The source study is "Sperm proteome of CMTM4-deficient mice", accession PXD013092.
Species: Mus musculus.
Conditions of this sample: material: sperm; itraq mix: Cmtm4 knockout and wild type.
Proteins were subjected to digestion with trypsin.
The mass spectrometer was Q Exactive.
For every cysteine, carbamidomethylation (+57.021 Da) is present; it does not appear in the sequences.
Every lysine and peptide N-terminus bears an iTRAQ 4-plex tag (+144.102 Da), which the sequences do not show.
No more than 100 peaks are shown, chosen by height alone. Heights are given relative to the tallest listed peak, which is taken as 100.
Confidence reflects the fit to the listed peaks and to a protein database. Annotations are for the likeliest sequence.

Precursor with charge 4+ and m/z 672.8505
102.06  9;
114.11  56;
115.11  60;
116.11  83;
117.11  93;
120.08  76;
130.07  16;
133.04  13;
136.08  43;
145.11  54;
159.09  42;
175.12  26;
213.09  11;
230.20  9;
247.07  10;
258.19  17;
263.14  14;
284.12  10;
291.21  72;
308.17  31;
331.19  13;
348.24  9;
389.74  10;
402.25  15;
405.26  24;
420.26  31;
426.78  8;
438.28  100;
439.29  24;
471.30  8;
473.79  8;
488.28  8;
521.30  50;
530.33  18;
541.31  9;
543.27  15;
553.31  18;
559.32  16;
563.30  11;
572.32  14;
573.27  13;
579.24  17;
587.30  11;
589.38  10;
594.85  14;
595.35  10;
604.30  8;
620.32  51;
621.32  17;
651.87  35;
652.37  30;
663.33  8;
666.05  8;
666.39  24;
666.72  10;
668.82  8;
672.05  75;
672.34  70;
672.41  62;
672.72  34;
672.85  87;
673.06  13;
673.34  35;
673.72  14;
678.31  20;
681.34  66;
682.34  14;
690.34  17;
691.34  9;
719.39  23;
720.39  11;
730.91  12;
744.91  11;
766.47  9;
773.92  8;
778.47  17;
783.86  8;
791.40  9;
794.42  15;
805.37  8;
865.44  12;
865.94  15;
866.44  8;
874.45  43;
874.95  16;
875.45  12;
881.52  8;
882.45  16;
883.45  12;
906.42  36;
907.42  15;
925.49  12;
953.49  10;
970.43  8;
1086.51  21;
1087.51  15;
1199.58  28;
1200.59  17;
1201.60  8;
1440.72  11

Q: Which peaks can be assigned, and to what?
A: y_1 291.21, y_2 420.26, y_3 521.30, y_4 681.34, y_5 794.42, b_1 308.17, b_4 778.47, b_4^2+ 389.74, b_6^2+ 473.79, b_7^2+ 530.33, b_8^2+ 594.85, b_9^2+ 651.87, b_10^2+ 744.91, b_13^2+ 874.45, b_18^2+ 1199.58, y_2-H2O 402.25, y_4-H2O 663.33, b_13-H2O^2+ 865.44, b_13-NH3^2+ 865.94, p^4+ 672.85, internal-PTK 471.30, imm E 102.06, imm F 120.08, imm C(cam) 133.04, imm Y 136.08, imm W 159.09, tag ion 145.11, tag reporter 114.11, tag reporter 115.11, tag reporter 116.11, tag reporter 117.11, b_8^2+ isotope 595.35, b_9^2+ isotope 652.37, y_4 isotope 682.34, b_13-NH3^2+ isotope 866.44, b_13^2+ isotope 874.95, b_13^2+ 2nd isotope 875.45

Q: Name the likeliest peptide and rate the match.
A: YPTKPAIENWGSDFLCTEK - confident

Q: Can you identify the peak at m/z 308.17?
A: m/z 308.17, ion b_1, the first residue (Y), charge 1+.

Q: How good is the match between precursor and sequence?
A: The theoretical value, m/z 672.8480, yields a relative error of +3.7 ppm.

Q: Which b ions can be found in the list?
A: b1, b4, b6, b7, b8, b9, b10, b13 and b18.